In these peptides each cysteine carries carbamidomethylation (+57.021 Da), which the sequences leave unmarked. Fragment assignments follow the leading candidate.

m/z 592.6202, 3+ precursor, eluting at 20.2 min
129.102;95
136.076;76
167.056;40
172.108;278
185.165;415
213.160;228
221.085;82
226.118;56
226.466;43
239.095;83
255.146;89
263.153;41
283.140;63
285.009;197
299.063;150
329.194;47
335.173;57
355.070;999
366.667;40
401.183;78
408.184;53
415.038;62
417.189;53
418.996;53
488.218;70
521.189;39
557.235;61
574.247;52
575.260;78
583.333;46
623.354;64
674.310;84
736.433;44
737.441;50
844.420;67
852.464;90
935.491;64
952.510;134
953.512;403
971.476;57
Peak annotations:
m/z 255.15: y2-NH3
m/z 329.19: y3
m/z 366.67: b6++
m/z 408.18: b7-H2O++
m/z 417.19: b7++
m/z 674.31: y6
m/z 844.42: y8
What it could be:
#1 AAHWEHTVAVTEDGPR - 90%
Modifications: none | Chemical formula: C77H114N24O25 | Calculated monoisotopic mass: 1774.8387 Da | Mass error: +0.0 ppm | Intensity explained: 9% | Cleavages seen: 5 of 15 | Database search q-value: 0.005

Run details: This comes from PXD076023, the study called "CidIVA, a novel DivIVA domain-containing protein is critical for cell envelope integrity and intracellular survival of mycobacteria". Sample details: organism: Mycobacterium smegmatis; material: cell lysate immunoprecipitate; treatment: anti-FLAG pull-down; time: 12 h growth. Proteins were proteolysed with trypsin. The peptide ions were fragmented by HCD; the mass spectrometer was orbitrap.